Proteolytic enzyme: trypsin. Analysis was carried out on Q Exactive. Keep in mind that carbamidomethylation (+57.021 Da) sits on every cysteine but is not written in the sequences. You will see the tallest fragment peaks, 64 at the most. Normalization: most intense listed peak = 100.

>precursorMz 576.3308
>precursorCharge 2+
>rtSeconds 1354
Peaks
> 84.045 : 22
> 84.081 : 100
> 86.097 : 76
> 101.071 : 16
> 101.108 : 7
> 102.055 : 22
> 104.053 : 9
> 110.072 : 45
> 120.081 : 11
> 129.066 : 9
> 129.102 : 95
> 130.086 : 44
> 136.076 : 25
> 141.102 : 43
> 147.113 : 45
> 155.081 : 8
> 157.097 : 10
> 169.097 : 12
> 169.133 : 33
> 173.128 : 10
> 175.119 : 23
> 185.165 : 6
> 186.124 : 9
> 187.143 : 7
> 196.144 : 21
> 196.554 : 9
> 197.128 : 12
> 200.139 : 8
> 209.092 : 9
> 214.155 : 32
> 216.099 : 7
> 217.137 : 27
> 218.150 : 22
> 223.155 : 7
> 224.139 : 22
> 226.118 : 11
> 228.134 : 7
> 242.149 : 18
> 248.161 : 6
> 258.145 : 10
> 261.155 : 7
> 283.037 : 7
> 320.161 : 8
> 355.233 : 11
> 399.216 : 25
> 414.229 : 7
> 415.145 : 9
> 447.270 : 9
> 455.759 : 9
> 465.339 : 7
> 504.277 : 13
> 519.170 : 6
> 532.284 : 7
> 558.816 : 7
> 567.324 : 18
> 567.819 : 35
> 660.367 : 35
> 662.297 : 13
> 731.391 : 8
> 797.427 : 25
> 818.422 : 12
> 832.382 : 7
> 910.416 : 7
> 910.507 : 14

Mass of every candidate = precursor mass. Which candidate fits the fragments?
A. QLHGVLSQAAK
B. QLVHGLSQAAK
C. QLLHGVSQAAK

C, peptide QLLHGVSQAAK.

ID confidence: confident, 99%
Annotation: 147.11 [y1]; 218.15 [y2]; 504.28 [y5]; 660.37 [y7]; 797.43 [y8]; 399.22 [y8++]; 910.51 [y9]; 455.76 [y9++]; 242.15 [b2]; 355.23 [b3]; 129.10 [y1-H2O]; 130.09 [y1-NH3]; 200.14 [y2-H2O]; 224.14 [b2-H2O]; 532.28 [b5-NH3]; 101.07 [a1]; 214.16 [a2]; 567.32 [precursor-H2O++]; 567.82 [precursor-NH3++]; 157.10 [int. GV]; 216.10 [int. SQ]; 84.05 [imm Q-NH3]; 84.08 [imm K-NH3]; 86.10 [imm L/I]; 101.11 [imm K]; 110.07 [imm H]